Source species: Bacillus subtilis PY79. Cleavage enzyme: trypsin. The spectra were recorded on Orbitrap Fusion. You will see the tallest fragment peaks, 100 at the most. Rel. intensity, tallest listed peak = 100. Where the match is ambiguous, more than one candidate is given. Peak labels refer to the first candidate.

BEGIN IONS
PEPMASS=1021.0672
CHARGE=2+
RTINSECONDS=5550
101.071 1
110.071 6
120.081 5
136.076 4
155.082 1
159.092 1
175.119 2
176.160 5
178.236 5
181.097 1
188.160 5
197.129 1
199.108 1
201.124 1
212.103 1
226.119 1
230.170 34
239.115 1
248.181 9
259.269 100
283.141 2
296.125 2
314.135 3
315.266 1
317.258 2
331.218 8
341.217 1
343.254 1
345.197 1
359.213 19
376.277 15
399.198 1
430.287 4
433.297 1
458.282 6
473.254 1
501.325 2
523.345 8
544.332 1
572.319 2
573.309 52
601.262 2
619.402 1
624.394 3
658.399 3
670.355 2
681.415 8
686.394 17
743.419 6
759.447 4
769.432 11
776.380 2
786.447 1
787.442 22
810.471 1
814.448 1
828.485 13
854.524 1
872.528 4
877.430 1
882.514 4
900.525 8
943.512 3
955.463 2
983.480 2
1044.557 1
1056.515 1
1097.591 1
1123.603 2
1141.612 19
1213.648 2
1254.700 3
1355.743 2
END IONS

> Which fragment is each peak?
376.277,y1
523.345,y2
624.394,y3
681.415,y4
828.485,y5
943.512,y6
1044.557,y7
1141.612,y8
1254.700,y9
1355.743,y10
359.213,b1
458.282,b2
573.309,b3
686.394,b4
787.442,b5
900.525,b6
1213.648,b9
810.471,y5-H2O
1123.603,y8-H2O
769.432,b5-H2O
882.514,b6-H2O
331.218,a1
430.287,a2
658.399,a4
759.447,a5
872.528,a6
181.097,internal PT-H2O
199.108,internal PT
296.125,internal PTD-H2O
314.135,internal PTD
120.081,immonium F
230.170,intact tag

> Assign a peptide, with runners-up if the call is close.
[TMT6plex]-EVDITLPTDFGTFK[TMT6plex]
Assignment confidence: confident, 99%

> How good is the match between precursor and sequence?
By calculation the m/z is 1021.0665, which means an error of +0.7 ppm.

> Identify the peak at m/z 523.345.
Assignment for m/z 523.345: y2, i.e. the last 2 residues (FK), charge 1+.